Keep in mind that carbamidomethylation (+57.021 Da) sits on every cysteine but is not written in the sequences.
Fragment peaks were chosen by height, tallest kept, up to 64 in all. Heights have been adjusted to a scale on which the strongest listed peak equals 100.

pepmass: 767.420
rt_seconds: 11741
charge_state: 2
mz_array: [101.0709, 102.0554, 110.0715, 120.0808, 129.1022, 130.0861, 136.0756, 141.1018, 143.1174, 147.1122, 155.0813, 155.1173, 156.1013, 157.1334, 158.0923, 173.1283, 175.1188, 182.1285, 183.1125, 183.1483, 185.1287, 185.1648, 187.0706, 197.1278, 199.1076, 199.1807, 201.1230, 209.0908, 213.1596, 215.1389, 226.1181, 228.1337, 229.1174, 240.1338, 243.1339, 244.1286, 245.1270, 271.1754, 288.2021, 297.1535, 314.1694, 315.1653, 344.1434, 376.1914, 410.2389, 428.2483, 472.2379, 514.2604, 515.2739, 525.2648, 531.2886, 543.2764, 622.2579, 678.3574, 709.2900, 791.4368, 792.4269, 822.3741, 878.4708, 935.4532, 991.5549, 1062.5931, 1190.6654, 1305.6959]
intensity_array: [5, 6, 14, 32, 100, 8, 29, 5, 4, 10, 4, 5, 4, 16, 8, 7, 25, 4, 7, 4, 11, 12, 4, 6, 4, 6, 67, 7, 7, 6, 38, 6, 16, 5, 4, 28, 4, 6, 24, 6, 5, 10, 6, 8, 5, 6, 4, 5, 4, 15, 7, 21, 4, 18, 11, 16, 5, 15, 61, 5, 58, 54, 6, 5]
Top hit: DIDKALSIFNELR, probability 99%
Elemental formula: C68H112N18O22; Bonds covered: 10 of 12
Peaks accounted for:
102.0554	imm(E)
120.0808	imm(F)
157.1334	internal-AL-CO
158.0923	y1-NH3+
175.1188	y1+
185.1287	internal-AL
201.1230	a2+
215.1389	internal-EL-CO
229.1174	b2+
243.1339	internal-EL
244.1286	internal-DK
271.1754	y2-NH3+
288.2021	y2+
315.1653	internal-DKA
344.1434	b3+
428.2483	internal-IDKA
472.2379	b4+
514.2604	y4-NH3+
525.2648	b5-H2O+
531.2886	y4+
543.2764	b5+
678.3574	y5+
791.4368	y6+
878.4708	y7+
991.5549	y8+
1062.5931	y9+
1305.6959	y11+

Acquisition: Sample origin: Homo sapiens. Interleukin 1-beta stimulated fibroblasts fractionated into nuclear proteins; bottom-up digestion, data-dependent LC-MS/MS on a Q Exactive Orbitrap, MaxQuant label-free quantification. Experimental condition: material: fibroblast cells; treatment: interleukin 1-beta; extract: nuclear protein fraction; method: data-dependent LC-MS/MS, Q Exactive, label-free. The digestion used trypsin. Fragmentation mode: HCD.